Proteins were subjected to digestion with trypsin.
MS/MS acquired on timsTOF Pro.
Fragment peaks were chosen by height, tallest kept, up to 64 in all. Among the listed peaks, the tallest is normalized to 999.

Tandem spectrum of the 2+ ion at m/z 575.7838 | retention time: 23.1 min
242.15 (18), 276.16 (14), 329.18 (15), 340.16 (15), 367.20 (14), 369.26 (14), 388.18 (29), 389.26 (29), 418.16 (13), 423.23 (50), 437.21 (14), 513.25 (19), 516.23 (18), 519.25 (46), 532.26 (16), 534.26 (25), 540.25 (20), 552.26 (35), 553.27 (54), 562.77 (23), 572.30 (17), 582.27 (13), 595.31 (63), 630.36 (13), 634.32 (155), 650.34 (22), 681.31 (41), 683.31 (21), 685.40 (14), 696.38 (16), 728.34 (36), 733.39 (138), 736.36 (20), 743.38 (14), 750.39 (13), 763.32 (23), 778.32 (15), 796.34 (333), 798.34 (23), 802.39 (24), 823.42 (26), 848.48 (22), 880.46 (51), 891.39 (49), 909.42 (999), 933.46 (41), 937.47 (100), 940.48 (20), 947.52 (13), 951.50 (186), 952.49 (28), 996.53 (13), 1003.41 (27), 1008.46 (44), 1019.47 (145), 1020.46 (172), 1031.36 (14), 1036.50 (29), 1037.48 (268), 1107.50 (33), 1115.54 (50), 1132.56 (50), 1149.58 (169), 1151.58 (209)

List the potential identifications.
IQLDEEFEK
Est. probability: 0.99
Also possible: -

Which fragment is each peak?
b2 = 242.15 | y2 = 276.16 | y3 = 423.23 | y8^2 = 519.25 | y4-H2O = 534.26 | b5-NH3 = 582.27 | y5 = 681.31 | b6 = 728.34 | y6-H2O = 778.32 | y6 = 796.34 | y7 = 909.42 | y8-H2O = 1019.47 | y8-NH3 = 1020.46 | y8 = 1037.48

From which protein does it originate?
Uncharacterized protein (L917_13127, W2KR86), residues 32 to 40 (other genes whose proteins hold it: 1).

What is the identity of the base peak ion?
Peak at m/z 909.42, assigned y7: the last 7 residues (LDEEFEK), charge 1+.